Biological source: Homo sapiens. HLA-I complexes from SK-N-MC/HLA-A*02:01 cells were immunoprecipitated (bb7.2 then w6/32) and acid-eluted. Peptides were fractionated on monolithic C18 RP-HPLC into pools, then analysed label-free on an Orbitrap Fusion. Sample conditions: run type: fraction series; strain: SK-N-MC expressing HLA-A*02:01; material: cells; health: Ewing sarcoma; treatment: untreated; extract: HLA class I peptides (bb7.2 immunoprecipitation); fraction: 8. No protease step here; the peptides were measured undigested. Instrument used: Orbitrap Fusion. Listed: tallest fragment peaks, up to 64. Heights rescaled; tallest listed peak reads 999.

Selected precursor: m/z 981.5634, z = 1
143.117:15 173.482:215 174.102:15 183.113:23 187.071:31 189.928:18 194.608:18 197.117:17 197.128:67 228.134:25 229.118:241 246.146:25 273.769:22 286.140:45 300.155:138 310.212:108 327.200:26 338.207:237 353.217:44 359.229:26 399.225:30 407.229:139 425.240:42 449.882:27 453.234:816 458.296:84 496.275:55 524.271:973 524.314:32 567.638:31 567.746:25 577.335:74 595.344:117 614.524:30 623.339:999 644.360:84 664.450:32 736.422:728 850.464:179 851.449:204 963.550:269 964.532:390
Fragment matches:
246.146	y2
359.229	y3
458.296	y4
644.360	y6
338.207	b3
453.234	b4
524.271	b5
623.339	b6
736.422	b7
850.464	b8
228.134	y2-H2O
197.128	a2
310.212	a3
425.240	a4
496.275	a5
595.344	a6
963.550	precursor-H2O
964.532	precursor-NH3
187.071	int(DA)
229.118	int(ID)
286.140	int(DAV)
300.155	int(IDA)
327.200	int(VLN)
399.225	int(IDAV)
Top candidate: [Gln->pyro-Glu]-QLIDAVLNL - almost certain
Formula: C45H76N10O14; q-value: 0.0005; Species: Homo sapiens; Order not fixed by the main ion series: Q1-I3